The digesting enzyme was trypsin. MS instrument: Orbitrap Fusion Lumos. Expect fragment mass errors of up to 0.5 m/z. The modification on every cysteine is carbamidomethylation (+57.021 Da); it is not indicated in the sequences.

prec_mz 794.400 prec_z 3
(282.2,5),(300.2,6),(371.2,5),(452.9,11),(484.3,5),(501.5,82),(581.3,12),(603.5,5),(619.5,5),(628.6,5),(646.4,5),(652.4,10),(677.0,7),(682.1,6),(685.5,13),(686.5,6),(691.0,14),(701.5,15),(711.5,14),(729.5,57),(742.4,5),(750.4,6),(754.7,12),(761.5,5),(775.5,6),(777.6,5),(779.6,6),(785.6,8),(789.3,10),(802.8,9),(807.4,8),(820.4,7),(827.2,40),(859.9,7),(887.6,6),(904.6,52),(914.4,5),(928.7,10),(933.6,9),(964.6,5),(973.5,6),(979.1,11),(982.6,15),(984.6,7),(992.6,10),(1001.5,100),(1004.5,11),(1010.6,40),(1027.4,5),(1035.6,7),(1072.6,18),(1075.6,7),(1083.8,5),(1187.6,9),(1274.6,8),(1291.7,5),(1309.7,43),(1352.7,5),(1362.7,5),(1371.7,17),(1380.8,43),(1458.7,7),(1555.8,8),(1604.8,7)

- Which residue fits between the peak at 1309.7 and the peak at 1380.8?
  Taking the difference yields 71.1, in agreement with alanine (A), residue mass 71.0.

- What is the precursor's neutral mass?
  Mass (neutral) 2380.178 Da, computed as (m/z − 1.00728) × 3.

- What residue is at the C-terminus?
  Arginine [R].

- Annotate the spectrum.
  371.2 [b3], 452.9 [y8^2], 484.3 [b4], 501.5 [y9^2], 628.6 [b6], 646.4 [b13-18^2], 691.0 [b14^2], 701.5 [a7], 711.5 [b7-18], 729.5 [b7], 750.4 [y6], 807.4 [y7], 827.2 [y16^2], 904.6 [y8], 982.6 [a10], 984.6 [y9-17], 992.6 [b10-18], 1001.5 [y9], 1010.6 [b10], 1072.6 [y10], 1187.6 [y11], 1274.6 [y12], 1291.7 [b13-18], 1309.7 [b13], 1362.7 [b14-18], 1371.7 [y13], 1380.8 [b14], 1458.7 [y14], 1555.8 [y15]

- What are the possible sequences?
  1. RITLSGTPPSPSDAPPGCNLSTR [0.99]

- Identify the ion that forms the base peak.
  Peak at m/z 1001.5, assigned y9: the last 9 residues (PPGCNLSTR), charge 1+.

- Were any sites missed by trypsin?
  Uncut after R1; total 1.

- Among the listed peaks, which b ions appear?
  b3, b4, b6, b7, b10, b13 and b14.

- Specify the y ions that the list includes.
  y6, y7, y8, y9, y10, y11, y12, y13, y14, y15 and y16.